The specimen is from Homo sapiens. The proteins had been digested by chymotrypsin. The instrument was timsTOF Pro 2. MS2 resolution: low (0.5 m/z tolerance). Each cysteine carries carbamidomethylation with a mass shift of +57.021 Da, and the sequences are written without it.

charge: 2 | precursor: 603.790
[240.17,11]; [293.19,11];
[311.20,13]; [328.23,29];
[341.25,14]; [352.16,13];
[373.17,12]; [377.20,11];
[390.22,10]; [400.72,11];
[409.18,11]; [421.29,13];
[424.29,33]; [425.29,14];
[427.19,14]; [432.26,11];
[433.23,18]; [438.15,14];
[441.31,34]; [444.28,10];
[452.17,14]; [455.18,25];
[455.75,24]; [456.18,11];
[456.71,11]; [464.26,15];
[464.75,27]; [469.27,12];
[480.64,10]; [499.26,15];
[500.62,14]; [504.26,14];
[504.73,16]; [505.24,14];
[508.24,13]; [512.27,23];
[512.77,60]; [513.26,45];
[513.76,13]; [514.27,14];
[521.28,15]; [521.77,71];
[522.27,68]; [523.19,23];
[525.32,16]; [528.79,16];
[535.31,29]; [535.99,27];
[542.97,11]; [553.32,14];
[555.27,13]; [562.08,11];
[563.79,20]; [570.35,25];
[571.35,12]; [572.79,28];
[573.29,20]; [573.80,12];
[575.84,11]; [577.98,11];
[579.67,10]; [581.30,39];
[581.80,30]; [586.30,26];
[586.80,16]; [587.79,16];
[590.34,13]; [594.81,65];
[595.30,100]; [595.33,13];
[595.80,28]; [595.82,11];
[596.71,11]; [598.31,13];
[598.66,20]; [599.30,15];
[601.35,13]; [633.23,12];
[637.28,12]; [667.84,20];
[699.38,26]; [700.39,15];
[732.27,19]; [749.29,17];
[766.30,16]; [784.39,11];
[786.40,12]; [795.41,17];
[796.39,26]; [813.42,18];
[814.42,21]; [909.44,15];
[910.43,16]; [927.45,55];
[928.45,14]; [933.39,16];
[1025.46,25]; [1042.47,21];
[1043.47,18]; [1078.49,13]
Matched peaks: y4 = 508.24, y5 = 637.28, y6 = 766.30, y9 = 1078.49, b3 = 328.23, b4 = 441.31, b5 = 570.35, b6 = 699.38, b7 = 813.42, b8 = 927.45, y3-NH3 = 377.20, y6-NH3 = 749.29, y8-NH3 = 933.39, b2-NH3 = 240.17, b3-NH3 = 311.20, b4-NH3 = 424.29, b5-NH3 = 553.32, b7-H2O = 795.41, b7-NH3 = 796.39, b8-H2O = 909.44, b8-NH3 = 910.43, p-H2O(2+) = 594.81, b5 iso1 = 571.35, b6 iso1 = 700.39, b8 iso1 = 928.45
Best match: QKAIEENNNF
Est. probability: 0.85
Close rivals: QKALEENNNF (confidence 0.15)
The sequence fits with Ile and with Leu.
Monoisotopic mass: 1205.5677 Da | Precursor neutral mass: 1205.565 Da